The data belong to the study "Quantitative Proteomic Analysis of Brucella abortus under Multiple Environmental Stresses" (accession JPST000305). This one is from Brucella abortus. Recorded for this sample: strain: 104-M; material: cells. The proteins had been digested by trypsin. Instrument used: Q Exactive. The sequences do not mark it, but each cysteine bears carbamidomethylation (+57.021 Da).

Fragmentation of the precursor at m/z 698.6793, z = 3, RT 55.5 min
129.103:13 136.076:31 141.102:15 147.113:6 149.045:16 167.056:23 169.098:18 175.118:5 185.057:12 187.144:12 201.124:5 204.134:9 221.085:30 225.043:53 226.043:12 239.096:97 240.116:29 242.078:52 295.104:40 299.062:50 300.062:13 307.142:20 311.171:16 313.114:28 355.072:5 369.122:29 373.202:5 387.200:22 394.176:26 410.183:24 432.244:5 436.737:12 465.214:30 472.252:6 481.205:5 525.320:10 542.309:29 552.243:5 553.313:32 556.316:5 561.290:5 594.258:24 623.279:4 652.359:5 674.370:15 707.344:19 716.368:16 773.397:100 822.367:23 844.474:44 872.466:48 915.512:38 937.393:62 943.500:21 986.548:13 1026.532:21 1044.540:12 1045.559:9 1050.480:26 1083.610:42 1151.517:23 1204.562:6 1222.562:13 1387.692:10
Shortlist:
  REPGIYGVATLDDIEASCK (very high, 99%)
Molecular formula: C89H144N24O32S | Error: +2.9 ppm | Share of listed intensity explained: 48% | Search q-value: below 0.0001 | Protein match: 3-dehydroquinate dehydratase (aroQ, P0C101) | Taxon: Brucella abortus | Neutral mass: 2093.016 Da
Annotation:
y1-H2O+: 129.103
Y immonium: 136.076
y1+: 147.113
y2+: 307.142
b7++: 387.200
y3+: 394.176
b8++: 436.737
y4+: 465.214
b9++: 472.252
b5+: 553.313
y5+: 594.258
y6+: 707.344
b6+: 716.368
b7+: 773.397
y7+: 822.367
a8+: 844.474
b8+: 872.466
a9+: 915.512
y8+: 937.393
b9+: 943.500
b10-H2O+: 1026.532
b10+: 1044.540
y9+: 1050.480
y10+: 1151.517
y11-H2O+: 1204.562
y11+: 1222.562
b13+: 1387.692